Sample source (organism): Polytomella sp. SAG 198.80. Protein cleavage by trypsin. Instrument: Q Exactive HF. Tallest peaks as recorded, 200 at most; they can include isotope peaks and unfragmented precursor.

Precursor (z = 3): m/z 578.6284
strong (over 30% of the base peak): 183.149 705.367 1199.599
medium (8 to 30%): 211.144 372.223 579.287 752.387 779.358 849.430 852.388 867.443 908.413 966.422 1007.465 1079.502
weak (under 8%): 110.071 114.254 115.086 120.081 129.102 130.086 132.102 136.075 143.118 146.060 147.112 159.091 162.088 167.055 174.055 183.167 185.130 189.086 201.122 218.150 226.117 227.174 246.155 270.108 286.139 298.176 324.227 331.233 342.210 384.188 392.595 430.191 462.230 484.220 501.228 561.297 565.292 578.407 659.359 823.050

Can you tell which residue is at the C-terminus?
Arginine, R.

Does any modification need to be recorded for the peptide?
Yes, it carries dioxidation on W11.

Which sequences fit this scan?
DTAAAALLVEW[Dioxidation]VSEAR
Certainty: fairly confident

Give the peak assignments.
159.091 immonium W, 189.086 a2, 246.155 y2, 270.108 b3-H2O, 430.191 b5, 462.230 y4, 501.228 b6, 561.297 y5, 779.358 y6, 908.413 y7, 1007.465 y8

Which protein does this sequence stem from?
MICOS complex subunit MIC60 (PPAR00522_LOCUS10287, A0A6U0VF67, Polytomella parva), residues 379 to 394.

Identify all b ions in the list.
b5 and b6.

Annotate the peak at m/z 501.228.
Identity of m/z 501.228: b6 - the first 6 residues (DTAAAA), charge 1+.

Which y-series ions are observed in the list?
y2, y4, y5, y6, y7 and y8.